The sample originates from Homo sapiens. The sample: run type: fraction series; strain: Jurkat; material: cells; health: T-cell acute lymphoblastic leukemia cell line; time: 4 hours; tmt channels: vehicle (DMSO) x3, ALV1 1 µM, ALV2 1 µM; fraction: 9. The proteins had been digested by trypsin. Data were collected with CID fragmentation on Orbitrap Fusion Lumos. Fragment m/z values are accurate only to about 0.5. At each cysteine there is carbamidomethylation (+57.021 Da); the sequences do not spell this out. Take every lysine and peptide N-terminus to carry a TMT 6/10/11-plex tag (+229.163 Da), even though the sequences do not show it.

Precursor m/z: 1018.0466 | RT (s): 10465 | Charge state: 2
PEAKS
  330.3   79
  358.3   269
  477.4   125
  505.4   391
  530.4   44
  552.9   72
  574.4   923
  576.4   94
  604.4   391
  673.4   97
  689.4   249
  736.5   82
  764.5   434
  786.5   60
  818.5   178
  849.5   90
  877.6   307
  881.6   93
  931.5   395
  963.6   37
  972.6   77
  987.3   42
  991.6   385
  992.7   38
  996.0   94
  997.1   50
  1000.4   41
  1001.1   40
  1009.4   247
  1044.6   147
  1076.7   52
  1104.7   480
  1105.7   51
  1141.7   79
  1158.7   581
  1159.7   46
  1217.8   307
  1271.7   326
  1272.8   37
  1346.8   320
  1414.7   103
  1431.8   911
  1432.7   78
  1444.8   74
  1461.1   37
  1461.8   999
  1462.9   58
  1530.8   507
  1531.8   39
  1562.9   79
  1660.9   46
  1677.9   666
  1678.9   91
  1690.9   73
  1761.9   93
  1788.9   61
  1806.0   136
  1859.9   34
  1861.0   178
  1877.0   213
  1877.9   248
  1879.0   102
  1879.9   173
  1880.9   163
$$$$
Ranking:
1) QFVCINILEDTQAVR [99%]
Formula: C86[13C]4H148N23[15N]O27S
Monoisotopic mass: 2034.0771 Da
Explained intensity: 84%
Backbone bonds with an ion: 14 of 14
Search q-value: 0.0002
Organism: Homo sapiens
Order not shown by the fragments: none
Peak assignments: a1 = 330.3, b1 = 358.3, a2 = 477.4, b2 = 505.4, y5 = 574.4, a3 = 576.4, b3 = 604.4, y6 = 689.4, a4 = 736.5, b4 = 764.5, y7 = 818.5, a5 = 849.5, b5 = 877.6, y8 = 931.5, a6 = 963.6, b6 = 991.6, b6+i = 992.7, y9 = 1044.6, a7 = 1076.7, b7 = 1104.7, b7+i = 1105.7, y10-NH3 = 1141.7, y10 = 1158.7, y10+i = 1159.7, b8 = 1217.8, y11 = 1271.7, y11+i = 1272.8, b9 = 1346.8, y12-NH3 = 1414.7, y12 = 1431.8, y12+i = 1432.7, b10-NH3 = 1444.8, b10 = 1461.8, b10+i = 1462.9, y13 = 1530.8, y13+i = 1531.8, b11 = 1562.9, y14-NH3 = 1660.9, y14 = 1677.9, y14+i = 1678.9, b12 = 1690.9, b13 = 1761.9, b14 = 1861.0